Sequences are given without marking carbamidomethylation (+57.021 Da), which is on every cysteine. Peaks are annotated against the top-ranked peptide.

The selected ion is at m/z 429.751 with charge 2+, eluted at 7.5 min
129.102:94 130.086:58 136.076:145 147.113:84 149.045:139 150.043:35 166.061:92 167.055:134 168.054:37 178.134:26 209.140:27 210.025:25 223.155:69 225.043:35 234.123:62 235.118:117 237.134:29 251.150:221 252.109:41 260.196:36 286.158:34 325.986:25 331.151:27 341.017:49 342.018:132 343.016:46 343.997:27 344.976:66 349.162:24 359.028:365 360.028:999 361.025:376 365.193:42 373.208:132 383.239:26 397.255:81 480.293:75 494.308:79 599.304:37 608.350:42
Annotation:
147.113	y1+
260.196	y2+
397.255	y3+
494.308	y4+
608.350	y5+
373.208	y6++
251.150	b2+
365.193	b3+
599.304	b5+
129.102	y1-H2O+
130.086	y1-NH3+
223.155	a2+
349.162	internal HNP
Best match: LHNPHLK (secure, 99%)
Formula: C39H63N13O9 | Monoisotopic mass: 857.4872 Da | Backbone bonds with an ion: 6 of 6 | Protein: NACHT, LRR and PYD domains-containing protein 9 (NLRP9, Q7RTR0) | Location: 682-688 | Observed mass: 857.487 Da | Termini: one end was not made by the enzyme

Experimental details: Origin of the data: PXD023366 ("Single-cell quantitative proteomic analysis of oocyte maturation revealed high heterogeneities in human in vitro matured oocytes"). The sample derives from Homo sapiens. The digest was prepared with trypsin. The spectra come from Q Exactive HF, and fragmentation was by HCD.